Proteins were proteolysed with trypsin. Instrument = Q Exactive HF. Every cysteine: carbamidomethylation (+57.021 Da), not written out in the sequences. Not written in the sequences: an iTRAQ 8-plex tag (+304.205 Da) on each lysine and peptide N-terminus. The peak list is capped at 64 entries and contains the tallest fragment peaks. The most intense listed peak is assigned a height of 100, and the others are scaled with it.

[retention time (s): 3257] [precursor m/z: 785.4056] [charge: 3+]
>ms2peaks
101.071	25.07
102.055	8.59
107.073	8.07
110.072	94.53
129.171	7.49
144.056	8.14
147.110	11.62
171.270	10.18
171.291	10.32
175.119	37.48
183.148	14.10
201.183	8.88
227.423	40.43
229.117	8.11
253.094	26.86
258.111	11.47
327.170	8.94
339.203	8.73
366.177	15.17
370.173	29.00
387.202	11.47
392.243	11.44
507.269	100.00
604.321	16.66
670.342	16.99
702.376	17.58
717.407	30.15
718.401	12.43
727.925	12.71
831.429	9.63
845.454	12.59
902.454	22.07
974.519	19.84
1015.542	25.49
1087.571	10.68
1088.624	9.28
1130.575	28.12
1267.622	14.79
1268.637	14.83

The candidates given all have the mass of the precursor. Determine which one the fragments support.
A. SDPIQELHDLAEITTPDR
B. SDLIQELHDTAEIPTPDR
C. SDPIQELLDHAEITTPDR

Answer: A
Matching the b and y ions to the spectrum gives 15 for A, 4 for B and 12 for C.

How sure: very high
Peak identities: immonium Q (101.071) | immonium E (102.055) | immonium H (110.072) | y1 (175.119) | internal-DL (229.117) | internal-HD (253.094) | internal-PIQ (339.203) | internal-LHD (366.177) | y3-NH3 (370.173) | y3 (387.202) | b1 (392.243) | b2 (507.269) | b3 (604.321) | b9++ (670.342) | y6 (702.376) | b4 (717.407) | y7 (831.429) | b5 (845.454) | y8 (902.454) | b6 (974.519) | y9 (1015.542) | y10 (1130.575) | y11 (1267.622)